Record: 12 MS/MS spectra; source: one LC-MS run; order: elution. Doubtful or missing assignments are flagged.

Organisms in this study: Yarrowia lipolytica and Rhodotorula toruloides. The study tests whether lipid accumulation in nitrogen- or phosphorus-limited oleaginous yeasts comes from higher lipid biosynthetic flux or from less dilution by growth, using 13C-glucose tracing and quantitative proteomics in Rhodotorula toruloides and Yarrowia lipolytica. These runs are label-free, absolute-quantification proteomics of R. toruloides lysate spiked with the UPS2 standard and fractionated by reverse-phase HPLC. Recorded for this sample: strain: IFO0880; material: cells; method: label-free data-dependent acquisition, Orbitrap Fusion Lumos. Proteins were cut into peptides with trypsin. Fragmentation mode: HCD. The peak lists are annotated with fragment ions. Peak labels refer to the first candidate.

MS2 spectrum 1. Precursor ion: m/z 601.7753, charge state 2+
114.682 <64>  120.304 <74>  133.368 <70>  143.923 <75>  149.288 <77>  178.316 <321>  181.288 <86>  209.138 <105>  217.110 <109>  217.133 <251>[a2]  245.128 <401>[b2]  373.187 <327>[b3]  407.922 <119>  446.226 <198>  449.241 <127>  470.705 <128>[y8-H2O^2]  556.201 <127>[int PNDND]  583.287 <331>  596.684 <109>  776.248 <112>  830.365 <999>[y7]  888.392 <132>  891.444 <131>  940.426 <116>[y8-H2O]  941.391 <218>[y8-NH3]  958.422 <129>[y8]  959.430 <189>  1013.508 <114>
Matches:
1) PFQPNDNDQK (uncertain, 60%)

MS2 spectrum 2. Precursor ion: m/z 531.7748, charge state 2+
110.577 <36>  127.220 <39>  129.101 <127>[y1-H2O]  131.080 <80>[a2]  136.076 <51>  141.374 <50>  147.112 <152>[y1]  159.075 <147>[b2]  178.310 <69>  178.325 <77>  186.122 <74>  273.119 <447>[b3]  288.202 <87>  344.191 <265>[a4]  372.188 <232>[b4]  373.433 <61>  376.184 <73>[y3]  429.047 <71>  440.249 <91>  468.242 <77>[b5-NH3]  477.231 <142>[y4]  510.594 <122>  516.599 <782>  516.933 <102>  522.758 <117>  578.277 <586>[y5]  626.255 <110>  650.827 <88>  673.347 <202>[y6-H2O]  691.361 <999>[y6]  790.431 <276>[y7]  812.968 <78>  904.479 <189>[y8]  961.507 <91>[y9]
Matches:
1) TGNVLTTNDK (secure, 99%)
Formula: C43H75N13O18 | Cleavages seen: 8 of 9 | Order taken from the database: N8-D9

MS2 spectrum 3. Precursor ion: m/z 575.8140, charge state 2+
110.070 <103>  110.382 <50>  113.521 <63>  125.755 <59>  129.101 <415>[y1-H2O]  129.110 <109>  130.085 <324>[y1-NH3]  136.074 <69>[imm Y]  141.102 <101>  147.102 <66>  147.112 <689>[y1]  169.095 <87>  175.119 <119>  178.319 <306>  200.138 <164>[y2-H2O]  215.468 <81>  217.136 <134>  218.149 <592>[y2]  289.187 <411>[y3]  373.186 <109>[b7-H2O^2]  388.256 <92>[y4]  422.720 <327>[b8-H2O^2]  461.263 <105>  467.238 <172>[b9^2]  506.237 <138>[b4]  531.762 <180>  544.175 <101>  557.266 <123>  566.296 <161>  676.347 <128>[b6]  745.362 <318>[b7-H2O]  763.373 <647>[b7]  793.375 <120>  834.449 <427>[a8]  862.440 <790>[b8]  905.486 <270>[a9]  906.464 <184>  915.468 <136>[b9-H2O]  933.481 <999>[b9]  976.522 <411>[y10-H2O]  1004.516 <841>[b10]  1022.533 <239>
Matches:
1) RGYELGSVAAK (secure, 99%)
Formula: C50H83N15O16 | Cleavages seen: 6 of 10 | Order taken from the database: R1-E4, L5-G6

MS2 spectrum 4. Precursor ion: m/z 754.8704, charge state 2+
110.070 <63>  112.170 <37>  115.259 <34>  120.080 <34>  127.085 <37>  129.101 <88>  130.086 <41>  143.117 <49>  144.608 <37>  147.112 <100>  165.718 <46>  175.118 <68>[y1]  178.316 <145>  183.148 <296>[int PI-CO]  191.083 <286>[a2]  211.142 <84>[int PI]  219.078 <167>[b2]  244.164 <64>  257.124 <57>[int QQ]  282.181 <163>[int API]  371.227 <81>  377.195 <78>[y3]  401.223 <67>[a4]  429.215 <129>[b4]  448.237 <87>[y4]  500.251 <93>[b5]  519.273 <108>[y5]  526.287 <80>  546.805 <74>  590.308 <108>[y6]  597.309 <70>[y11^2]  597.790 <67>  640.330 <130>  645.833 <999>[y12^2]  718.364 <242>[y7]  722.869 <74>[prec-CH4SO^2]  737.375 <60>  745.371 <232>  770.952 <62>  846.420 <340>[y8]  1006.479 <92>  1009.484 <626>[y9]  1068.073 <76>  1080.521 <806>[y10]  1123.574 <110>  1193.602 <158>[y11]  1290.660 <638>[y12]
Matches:
1) M(+15.99)APIAYQQAAAMAR (secure, 99%)
Formula: C64H105N19O19S2 | Cleavages seen: 11 of 13 | Order taken from the database: M1-A2, M12-A13

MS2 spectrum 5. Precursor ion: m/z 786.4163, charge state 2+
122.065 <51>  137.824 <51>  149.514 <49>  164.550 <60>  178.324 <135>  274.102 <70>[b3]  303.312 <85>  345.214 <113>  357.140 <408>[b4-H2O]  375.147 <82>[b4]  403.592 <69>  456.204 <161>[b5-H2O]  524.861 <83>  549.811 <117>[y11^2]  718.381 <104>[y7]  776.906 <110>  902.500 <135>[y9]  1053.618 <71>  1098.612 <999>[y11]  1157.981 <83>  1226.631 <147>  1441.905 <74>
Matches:
1) SDATVPVAITGGVQEK (probable, 90%)
Formula: C67H114N18O25 | Cleavages seen: 5 of 15 | Order taken from the database: S1-A3, P6-V7, A8-I9, T10-K16

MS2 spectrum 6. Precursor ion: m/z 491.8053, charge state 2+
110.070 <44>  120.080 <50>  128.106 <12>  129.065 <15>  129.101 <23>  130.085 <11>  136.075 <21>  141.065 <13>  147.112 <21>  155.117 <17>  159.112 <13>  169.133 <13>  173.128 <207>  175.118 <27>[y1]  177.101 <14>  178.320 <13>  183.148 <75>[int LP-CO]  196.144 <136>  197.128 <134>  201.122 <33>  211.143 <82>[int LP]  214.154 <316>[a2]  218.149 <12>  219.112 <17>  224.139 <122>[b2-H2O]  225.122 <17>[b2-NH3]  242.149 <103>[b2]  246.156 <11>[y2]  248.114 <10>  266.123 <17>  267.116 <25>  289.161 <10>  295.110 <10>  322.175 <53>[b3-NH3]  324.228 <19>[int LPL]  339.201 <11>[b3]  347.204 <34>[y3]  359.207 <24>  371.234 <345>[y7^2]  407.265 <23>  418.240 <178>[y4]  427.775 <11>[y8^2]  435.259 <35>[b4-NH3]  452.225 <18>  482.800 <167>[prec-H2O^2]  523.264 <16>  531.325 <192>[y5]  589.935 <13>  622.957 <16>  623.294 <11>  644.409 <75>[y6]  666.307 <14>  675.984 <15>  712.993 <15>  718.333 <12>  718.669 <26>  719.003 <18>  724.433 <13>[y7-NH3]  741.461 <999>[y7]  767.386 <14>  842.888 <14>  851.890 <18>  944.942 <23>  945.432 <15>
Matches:
1) QLPLIATAR (secure, 99%)
Formula: C44H79N13O12 | Cleavages seen: 8 of 8 | Order taken from the database: none

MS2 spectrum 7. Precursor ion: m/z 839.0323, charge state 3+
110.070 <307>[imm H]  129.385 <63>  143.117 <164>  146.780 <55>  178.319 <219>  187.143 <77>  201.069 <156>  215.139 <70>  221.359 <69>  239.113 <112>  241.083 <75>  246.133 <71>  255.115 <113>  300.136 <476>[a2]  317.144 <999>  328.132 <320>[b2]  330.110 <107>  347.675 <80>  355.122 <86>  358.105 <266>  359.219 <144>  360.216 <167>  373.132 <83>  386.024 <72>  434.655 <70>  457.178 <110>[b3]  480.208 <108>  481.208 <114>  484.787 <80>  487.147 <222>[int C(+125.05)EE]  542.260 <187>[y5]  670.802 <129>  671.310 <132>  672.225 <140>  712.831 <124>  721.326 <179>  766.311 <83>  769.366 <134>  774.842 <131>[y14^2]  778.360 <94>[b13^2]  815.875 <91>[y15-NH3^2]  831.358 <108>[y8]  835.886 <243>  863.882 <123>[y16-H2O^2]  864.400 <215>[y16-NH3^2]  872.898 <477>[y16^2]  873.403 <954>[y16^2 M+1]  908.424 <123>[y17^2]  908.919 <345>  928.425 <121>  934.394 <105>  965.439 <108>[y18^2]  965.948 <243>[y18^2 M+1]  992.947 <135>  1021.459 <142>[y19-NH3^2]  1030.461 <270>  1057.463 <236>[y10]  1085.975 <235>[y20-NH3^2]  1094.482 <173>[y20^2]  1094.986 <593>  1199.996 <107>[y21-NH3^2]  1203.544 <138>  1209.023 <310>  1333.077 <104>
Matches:
1) VC(+125.05)EENAPVGDRYPESAMHTLDG (probable, 90%)
Formula: C105H159N29O39S2 | Cleavages seen: 10 of 21 | Order taken from the database: V1-C2, P7-V8, G9-Y12, S15-M17, H18-G22

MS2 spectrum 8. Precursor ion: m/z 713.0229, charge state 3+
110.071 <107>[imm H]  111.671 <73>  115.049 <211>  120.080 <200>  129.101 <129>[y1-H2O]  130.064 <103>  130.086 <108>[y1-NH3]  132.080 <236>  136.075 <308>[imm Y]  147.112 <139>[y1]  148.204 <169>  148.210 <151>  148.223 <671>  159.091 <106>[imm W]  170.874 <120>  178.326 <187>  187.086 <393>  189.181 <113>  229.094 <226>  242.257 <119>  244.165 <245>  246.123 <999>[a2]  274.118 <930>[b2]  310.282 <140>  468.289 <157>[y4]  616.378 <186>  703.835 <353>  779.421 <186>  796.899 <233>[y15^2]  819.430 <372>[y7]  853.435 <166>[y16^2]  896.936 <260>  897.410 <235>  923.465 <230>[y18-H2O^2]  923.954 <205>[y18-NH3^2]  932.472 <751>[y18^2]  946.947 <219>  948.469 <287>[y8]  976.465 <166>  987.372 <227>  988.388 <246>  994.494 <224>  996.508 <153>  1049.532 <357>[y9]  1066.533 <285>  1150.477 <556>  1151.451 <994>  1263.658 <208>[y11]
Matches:
1) SWGTLSNGALTTESTYIHAK (probable, 90%)
Formula: C94H145N25O32 | Cleavages seen: 9 of 19 | Order taken from the database: S1-W2, G3-T4, S6-A9, L10-T11, S14-Y16, I17-A19

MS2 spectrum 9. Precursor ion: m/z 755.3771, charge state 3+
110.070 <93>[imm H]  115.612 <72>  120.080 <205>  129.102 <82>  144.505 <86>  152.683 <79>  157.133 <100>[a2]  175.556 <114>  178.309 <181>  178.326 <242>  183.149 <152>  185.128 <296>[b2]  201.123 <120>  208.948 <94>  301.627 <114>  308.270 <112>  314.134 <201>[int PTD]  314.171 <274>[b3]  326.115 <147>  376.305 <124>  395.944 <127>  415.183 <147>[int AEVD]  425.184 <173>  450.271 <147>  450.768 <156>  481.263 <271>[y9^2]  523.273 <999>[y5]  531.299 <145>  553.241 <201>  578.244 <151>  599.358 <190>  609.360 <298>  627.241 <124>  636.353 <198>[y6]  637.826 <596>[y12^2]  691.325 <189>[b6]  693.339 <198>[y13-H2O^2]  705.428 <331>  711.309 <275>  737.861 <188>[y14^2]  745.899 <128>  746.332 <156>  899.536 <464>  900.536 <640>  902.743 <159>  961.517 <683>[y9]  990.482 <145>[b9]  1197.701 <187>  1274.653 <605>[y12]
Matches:
1) LAEVDYVAEPTDPDLLPGHGR (probable, 90%)
Formula: C100H154N26O34 | Cleavages seen: 8 of 20 | Source protein: FGENESH: predicted gene_5.276 protein (FGENESH: predicted gene_5.276, A0A0K3CEA1) | Order taken from the database: L1-A2, V4-Y6, A8-E9, P10-D12, P13-L15, P17-R21

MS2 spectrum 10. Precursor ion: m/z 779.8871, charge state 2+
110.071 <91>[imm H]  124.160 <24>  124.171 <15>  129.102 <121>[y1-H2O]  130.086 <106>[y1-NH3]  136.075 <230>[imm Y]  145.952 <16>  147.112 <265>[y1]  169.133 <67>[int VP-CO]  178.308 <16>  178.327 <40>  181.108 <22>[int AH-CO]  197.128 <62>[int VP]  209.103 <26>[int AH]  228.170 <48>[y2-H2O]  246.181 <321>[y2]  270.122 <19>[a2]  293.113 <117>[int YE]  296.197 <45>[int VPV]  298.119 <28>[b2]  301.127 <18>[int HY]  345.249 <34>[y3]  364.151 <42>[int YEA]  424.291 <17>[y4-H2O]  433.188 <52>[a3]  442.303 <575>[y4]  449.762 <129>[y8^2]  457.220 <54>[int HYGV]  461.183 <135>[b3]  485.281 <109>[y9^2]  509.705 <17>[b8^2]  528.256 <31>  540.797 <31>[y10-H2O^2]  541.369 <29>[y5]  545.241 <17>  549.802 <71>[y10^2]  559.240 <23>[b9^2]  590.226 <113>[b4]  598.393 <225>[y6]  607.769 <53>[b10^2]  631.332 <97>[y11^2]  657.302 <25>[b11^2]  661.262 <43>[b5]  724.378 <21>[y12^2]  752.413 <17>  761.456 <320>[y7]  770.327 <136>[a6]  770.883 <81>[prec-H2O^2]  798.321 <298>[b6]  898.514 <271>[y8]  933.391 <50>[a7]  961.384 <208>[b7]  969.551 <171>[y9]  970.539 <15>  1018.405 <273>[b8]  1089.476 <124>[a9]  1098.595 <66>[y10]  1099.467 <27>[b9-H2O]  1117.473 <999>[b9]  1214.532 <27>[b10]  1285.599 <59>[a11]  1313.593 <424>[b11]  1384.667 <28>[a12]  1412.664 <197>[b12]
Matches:
1) (-17.03)-QWYEAHYGVPVVK (secure, 99%)
Formula: C76H103N17O19 | Cleavages seen: 12 of 12 | Order taken from the database: none

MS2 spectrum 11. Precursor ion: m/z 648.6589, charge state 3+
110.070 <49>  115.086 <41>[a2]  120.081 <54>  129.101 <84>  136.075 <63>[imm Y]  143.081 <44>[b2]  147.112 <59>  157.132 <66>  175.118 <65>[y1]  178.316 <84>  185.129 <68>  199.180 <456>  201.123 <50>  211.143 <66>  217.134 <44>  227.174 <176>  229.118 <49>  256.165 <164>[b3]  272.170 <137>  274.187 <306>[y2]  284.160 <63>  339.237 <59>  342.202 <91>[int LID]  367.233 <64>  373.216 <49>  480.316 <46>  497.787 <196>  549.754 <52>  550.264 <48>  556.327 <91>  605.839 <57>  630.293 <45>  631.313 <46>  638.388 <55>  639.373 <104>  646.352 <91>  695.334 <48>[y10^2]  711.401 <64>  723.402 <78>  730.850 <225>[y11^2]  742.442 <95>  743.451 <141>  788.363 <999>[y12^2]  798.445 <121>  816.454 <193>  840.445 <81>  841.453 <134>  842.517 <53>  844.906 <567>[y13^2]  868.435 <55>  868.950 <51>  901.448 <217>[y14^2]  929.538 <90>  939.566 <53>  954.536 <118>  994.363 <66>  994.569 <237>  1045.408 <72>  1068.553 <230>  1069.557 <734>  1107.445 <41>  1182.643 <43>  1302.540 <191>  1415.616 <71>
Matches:
1) AALIDAC(+125.05)YNLRPEDVR (probable, 90%)
Formula: C84H134N24O27S | Cleavages seen: 7 of 15 | Order taken from the database: C7-D14

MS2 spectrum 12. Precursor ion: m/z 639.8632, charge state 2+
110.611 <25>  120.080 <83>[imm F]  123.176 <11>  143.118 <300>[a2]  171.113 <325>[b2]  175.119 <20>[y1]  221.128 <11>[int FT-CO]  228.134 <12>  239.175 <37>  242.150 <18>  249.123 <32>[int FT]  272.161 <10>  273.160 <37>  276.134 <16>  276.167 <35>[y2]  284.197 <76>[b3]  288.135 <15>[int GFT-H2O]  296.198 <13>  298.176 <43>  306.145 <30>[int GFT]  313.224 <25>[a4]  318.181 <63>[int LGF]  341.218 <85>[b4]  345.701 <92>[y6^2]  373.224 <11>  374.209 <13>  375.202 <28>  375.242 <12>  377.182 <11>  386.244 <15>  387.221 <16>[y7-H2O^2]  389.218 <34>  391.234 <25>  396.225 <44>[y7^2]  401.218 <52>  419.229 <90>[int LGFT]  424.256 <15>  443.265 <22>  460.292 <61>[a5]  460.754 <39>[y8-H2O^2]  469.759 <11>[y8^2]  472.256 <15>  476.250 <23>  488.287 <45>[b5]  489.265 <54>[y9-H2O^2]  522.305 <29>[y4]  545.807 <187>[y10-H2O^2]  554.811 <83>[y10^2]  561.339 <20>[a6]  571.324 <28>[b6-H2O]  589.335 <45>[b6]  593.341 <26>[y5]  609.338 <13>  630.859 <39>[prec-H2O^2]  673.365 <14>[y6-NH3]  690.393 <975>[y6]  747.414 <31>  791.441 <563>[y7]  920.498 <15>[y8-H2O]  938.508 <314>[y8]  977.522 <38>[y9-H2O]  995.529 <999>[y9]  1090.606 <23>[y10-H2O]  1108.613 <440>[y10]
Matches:
1) AVLGFTPAFVTR (secure, 99%)
Formula: C61H95N15O15 | Cleavages seen: 9 of 11 | Source protein: Ubiquinol-cytochrome-c reductase complex subunit (QCR10)-domain containing protein (AAT19DRAFT_13608, A0A2T0AC13) | Order taken from the database: A1-V2, F9-V10